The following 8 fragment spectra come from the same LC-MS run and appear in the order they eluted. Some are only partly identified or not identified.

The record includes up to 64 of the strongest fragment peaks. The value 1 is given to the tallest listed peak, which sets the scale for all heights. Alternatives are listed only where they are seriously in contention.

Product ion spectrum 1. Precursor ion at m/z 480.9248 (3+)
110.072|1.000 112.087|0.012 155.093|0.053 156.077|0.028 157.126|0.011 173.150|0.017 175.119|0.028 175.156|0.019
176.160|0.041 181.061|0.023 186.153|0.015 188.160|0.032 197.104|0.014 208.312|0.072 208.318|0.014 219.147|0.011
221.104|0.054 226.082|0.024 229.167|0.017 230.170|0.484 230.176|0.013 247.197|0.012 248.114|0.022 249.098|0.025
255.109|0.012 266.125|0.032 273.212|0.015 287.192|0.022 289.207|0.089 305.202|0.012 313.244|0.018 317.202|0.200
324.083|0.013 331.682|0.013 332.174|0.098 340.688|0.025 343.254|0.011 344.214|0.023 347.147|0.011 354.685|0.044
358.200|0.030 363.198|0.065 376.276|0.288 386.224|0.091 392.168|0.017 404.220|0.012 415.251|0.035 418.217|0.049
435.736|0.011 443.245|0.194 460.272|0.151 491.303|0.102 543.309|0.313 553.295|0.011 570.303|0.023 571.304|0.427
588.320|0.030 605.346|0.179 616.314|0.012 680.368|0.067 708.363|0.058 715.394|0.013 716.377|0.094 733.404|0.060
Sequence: [+229.1629]-SS[-18.0106]GQHQNDK[+229.1629] [85%]
Chemical formula: C54[13C]8H99N17[15N]2O20; Calculated mass: 1439.7523 Da; Protein's organism: Homo sapiens; Neutral mass: 1439.753 Da
Fragment ions: imm(H) = 110.072; intact tag = 230.170; b4 = 571.304; a4 = 543.309; y1 = 376.276; b1 = 317.202; b3 = 443.245; y3 = 605.346; y2 = 491.303; y4-NH3 = 716.377; b2 = 386.224; a1 = 289.207; a5 = 680.368; y4 = 733.404; b5 = 708.363; b5++ = 354.685; a3 = 415.251; QH internal = 266.125; y3-NH3 = 588.320; y4-H2O++ = 358.200; S[-18.0106]GQH internal = 392.168; y4-H2O = 715.394; S[-18.0106]GQ internal = 255.109; y5++ = 435.736; b4-H2O = 553.295

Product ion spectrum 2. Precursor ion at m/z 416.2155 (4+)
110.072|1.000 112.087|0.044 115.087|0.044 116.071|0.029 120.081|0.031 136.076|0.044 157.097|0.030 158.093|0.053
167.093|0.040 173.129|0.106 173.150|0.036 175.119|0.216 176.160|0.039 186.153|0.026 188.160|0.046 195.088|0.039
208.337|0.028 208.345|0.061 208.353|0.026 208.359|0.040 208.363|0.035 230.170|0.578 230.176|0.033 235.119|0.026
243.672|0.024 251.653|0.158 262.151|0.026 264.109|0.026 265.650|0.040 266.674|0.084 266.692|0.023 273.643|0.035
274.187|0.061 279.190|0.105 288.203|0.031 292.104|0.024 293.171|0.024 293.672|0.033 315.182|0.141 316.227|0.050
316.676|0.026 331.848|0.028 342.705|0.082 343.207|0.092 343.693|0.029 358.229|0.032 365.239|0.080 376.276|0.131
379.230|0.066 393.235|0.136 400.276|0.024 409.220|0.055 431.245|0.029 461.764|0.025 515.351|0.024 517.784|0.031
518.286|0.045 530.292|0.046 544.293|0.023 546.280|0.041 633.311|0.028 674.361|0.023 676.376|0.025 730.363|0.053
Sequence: [+229.1629]-QRN[+0.9840]GVM[+15.9949]PSHFSR [75%]
Neutral mass: 1660.833 Da
Fragment ions: imm(H) = 110.072; intact tag = 230.170; y1 = 175.119; b3++ = 315.182; y3 = 409.220; y6 = 730.363; y1-NH3 = 158.093; imm(R-NH3) = 112.087; y4 = 546.280; y4++ = 273.643; b1 = 358.229; imm(F) = 120.081; b4++ = 343.693; y5 = 633.311; y2 = 262.151

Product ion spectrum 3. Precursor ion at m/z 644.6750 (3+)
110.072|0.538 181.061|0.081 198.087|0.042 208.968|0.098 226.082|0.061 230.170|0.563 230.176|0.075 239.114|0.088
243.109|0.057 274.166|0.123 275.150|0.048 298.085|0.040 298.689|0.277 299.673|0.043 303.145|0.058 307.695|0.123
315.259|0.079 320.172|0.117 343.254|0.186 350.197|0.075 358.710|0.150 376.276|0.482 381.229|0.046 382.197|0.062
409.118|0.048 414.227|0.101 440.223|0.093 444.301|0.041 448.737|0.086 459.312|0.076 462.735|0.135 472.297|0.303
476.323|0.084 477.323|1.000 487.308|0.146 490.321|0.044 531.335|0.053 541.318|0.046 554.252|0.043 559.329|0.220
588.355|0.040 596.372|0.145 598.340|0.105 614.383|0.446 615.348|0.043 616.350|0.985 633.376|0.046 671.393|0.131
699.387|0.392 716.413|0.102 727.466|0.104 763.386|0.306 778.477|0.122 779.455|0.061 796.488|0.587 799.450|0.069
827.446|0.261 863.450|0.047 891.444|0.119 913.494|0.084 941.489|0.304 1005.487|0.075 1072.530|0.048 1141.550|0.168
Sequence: [+229.1629]-LESGM[+15.9949]QNMS[-18.0106]IHTK[+229.1629] [90%]
Chemical formula: C76[13C]8H140N20[15N]2O25S2; Calculated mass: 1931.0010 Da; Protein's organism: Homo sapiens; Neutral mass: 1931.003 Da
Fragment ions: y2 = 477.323; b4 = 616.350; y5 = 796.488; intact tag = 230.170; imm(H) = 110.072; y1 = 376.276; y3 = 614.383; b5-CH4SO = 699.387; b5 = 763.386; b7-CH4SO = 941.489; b2 = 472.297; y3-H2O++ = 298.689; b6-CH4SO = 827.446; b3 = 559.329; b1 = 343.254; b9-CH4SO = 1141.550; y3-H2O = 596.372; y3++ = 307.695; y5-H2O = 778.477; b6 = 891.444; S[-18.0106]IH internal = 320.172; b4-H2O = 598.340; y4 = 727.466; HT internal = 239.114; a1 = 315.259; y2-H2O = 459.312; b7 = 1005.487; y5-NH3 = 779.455; QN internal = 243.109; a3 = 531.335; b8-CH4SO = 1072.530; a6 = 863.450; b3-H2O = 541.318; a2 = 444.301; a4 = 588.355

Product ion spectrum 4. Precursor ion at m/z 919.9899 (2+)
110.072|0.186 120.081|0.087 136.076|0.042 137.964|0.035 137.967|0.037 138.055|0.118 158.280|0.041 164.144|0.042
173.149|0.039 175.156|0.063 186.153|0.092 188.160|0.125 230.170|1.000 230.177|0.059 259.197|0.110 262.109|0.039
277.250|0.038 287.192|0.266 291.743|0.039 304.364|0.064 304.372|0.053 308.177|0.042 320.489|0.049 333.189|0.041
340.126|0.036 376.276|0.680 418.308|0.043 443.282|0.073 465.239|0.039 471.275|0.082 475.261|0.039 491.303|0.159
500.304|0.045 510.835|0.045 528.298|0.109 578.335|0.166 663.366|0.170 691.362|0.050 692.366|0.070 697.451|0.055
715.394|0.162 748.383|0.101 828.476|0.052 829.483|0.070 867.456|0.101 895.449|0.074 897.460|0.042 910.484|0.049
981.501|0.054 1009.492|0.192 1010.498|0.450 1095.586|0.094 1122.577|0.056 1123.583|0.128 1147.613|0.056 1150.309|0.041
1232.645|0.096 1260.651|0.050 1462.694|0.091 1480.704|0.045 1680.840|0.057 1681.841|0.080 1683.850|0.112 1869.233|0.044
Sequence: [+229.1629]-GPSGYGFNLHSDK[+229.1629] selected as M+2 [99%]
Chemical formula: C77[13C]8H127N19[15N]2O24; Calculated mass: 1835.9572 Da; Protein's organism: Homo sapiens; Neutral mass: 1837.965 Da (M+2 peak)
Fragment ions: intact tag = 230.170; y1 = 376.276; b8 isotope = 1010.498; b1 = 287.192; b8 = 1009.492; imm(H) = 110.072; a5 = 663.366; y3 = 578.335; y4 = 715.394; y2 = 491.303; b9 isotope = 1123.583; a1 = 259.197; b4 = 528.298; b6 = 748.383; a7 = 867.456; imm(F) = 120.081; b3 = 471.275; b7 = 895.449; a3 = 443.282; b5 isotope = 692.366; y5 isotope = 829.483; b9 = 1122.577; a8 = 981.501; y5 = 828.476; b5 = 691.362; a4 = 500.304; imm(Y) = 136.076; HSD internal = 340.126

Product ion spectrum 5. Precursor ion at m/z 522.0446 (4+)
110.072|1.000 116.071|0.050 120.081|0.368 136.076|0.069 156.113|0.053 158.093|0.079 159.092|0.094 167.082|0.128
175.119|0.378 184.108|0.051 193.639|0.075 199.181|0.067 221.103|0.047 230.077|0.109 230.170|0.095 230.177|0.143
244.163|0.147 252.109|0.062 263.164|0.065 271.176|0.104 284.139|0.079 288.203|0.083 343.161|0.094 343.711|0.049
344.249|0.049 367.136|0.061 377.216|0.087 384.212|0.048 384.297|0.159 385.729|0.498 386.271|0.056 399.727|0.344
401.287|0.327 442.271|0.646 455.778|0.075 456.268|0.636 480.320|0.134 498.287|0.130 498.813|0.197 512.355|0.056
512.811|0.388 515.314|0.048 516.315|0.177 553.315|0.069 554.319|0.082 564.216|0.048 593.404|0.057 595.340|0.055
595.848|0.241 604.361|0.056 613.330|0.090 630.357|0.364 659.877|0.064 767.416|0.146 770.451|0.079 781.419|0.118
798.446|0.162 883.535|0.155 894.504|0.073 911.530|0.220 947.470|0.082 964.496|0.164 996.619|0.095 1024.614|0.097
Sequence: [+229.1629]-REPWLLPS[-18.0106]QHNDIIR [90%]
Chemical formula: C92[13C]4H150N27[15N]O24; Calculated mass: 2084.1482 Da; Protein's organism: Homo sapiens; Neutral mass: 2084.149 Da
Fragment ions: imm(H) = 110.072; b5++ = 456.268; b6++ = 512.811; y1 = 175.119; y5 = 630.357; b4++ = 399.727; y3 = 401.287; b8++ = 595.848; b5 = 911.530; y4 = 516.315; y8 = 964.496; b4 = 798.446; a5 = 883.535; y6 = 767.416; b2-NH3 = 498.287; PS[-18.0106] internal = 167.082; b4-NH3 = 781.419; ND internal = 230.077; y2-NH3 = 271.176; b6 = 1024.614; intact tag = 230.170; a6 = 996.619; NDI internal = 343.161; imm(W) = 159.092; y5-NH3 = 613.330; y2 = 288.203; y8-NH3 = 947.470; PW internal = 284.139; y1-NH3 = 158.093; a4 = 770.451; b1++ = 193.639; b5-NH3 = 894.504; b9++ = 659.877; HN internal = 252.109; HND internal = 367.136; b1 = 386.271; b3-NH3 = 595.340; y6++ = 384.212; b2 = 515.314

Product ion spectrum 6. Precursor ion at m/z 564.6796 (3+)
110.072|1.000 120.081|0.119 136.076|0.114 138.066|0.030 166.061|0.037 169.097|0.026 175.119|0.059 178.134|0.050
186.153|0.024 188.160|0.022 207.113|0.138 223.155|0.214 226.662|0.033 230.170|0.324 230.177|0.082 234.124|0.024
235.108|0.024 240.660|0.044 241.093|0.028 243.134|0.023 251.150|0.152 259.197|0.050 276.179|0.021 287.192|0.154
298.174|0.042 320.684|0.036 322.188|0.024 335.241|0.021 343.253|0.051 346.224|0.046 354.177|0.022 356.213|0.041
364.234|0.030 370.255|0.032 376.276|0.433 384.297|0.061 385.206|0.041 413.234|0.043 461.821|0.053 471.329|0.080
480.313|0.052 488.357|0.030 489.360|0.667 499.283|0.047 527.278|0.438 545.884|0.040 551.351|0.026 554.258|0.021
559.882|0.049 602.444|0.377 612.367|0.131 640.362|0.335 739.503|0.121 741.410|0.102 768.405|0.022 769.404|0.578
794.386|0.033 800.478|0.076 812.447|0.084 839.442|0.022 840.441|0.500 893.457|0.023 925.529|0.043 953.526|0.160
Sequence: [+229.1629]-GS[-18.0106]GNLEAIHIIK[+229.1629] [90%]
Chemical formula: C71[13C]8H132N18[15N]2O20; Calculated mass: 1691.0136 Da; Protein's organism: Homo sapiens; Neutral mass: 1691.017 Da
Fragment ions: imm(H) = 110.072; y2 = 489.360; b6 = 769.404; b7 = 840.441; b4 = 527.278; y1 = 376.276; y3 = 602.444; b5 = 640.362; intact tag = 230.170; IH-CO internal = 223.155; b8 = 953.526; b1 = 287.192; IH internal = 251.150; a5 = 612.367; y4 = 739.503; a6 = 741.410; a7 = 812.447; a1 = 259.197; a4 = 499.283; b3 = 413.234; a8 = 925.529; b2 = 356.213; y4++ = 370.255; IHI internal = 364.234; S[-18.0106]GN internal = 241.093; AIH internal = 322.188; LE internal = 243.134; S[-18.0106]GNL internal = 354.177

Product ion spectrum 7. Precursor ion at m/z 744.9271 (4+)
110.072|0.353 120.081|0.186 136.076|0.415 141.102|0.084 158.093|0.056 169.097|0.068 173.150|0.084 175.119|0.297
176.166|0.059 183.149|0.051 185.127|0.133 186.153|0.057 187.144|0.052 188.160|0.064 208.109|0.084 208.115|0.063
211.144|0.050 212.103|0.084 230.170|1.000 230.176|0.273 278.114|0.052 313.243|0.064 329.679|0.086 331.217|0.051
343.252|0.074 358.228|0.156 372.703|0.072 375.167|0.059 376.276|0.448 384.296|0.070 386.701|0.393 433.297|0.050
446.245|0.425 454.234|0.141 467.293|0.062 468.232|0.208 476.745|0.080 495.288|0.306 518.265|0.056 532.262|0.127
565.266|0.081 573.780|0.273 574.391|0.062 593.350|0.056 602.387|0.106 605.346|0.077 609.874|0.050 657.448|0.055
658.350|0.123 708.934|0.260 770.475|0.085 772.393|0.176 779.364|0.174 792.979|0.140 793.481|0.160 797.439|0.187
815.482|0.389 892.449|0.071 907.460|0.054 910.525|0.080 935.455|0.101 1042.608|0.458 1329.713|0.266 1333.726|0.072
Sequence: [+229.1629]-QHYNYQTILPAPFK[+229.1629]PLNDK[+229.1629] selected as M+2 [99%]
Chemical formula: C131[13C]12H219N30[15N]3O35; Calculated mass: 2973.6685 Da; Protein's organism: Homo sapiens; Neutral mass: 2975.679 Da (M+2 peak)
Fragment ions: intact tag = 230.170; y1 = 376.276; imm(Y) = 136.076; b4++ = 386.701; y5 = 815.482; imm(H) = 110.072; b2 = 495.288; b7-H2O++ = 573.780; y8++ = 708.934; b5++ = 468.232; imm(F) = 120.081; b4 = 772.393; y10++ isotope = 793.481; b1 = 358.228; y10++ = 792.979; b6++ = 532.262; b3 = 658.350; PFK[+229.1629] internal = 602.387; b5 = 935.455; b3++ = 329.679; PAPFK[+229.1629] internal = 770.475; PA-CO internal = 141.102; y3 = 605.346; PA internal = 169.097; a2 = 467.293; a5 = 907.460; YN internal = 278.114; LP-CO internal = 183.149; LP internal = 211.144

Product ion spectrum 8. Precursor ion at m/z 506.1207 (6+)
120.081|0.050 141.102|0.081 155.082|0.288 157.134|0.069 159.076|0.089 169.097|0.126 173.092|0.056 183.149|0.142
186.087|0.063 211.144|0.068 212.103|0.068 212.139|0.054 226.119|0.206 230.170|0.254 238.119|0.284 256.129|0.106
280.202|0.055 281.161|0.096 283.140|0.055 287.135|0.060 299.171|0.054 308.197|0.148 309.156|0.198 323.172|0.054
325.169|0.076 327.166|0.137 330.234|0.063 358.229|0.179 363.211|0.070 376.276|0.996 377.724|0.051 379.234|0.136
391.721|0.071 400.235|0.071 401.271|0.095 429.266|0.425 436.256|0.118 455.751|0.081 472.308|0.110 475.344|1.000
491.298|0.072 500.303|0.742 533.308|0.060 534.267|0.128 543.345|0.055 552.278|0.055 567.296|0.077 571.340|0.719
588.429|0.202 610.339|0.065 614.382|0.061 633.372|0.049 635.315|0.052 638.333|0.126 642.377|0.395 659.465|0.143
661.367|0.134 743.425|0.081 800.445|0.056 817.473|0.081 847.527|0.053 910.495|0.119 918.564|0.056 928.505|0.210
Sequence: [+229.1629]-GAAAAATGQPGTAPAGTPGAPPLAGMAIVK[+229.1629] selected as M+1 [90%]
Chemical formula: C128[13C]8H226N34[15N]2O39S; Calculated mass: 3029.6738 Da; Protein's organism: Homo sapiens; Neutral mass: 3030.681 Da (M+1 peak)
Fragment ions: y2 = 475.344; y1 = 376.276; b4 = 500.303; b5 = 571.340; b3 = 429.266; b6 = 642.377; PG internal = 155.082; PGT-H2O internal = 238.119; intact tag = 230.170; b9 = 928.505; QP internal = 226.119; y3 = 588.429; b2 = 358.229; PPL internal = 308.197; y4 = 659.465; PL-CO internal = 183.149; PGTA internal = 327.166; APPL internal = 379.234; AP internal = 169.097; b9-H2O = 910.495; PPLAG internal = 436.256; a4 = 472.308; PGT internal = 256.129; a3 = 401.271; TG internal = 159.076; AP-CO internal = 141.102; b7 = 743.425; PPLAGM internal = 567.296; PL internal = 211.144; y4++ = 330.234; GQ internal = 186.087; a6 = 614.382; TGQ internal = 287.135; PGAPPL internal = 533.308; AT internal = 173.092; b8 = 800.445; y7 = 918.564; GQP internal = 283.140; a5 = 543.345; PGAP internal = 323.172; y6 = 847.527

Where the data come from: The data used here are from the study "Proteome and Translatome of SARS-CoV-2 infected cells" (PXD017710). Sample origin: Homo sapiens. Sample conditions: run type: fraction series; material: cells; fraction: 7. Digest: trypsin. Tandem mass spectra were obtained on Q Exactive HF by means of HCD fragmentation.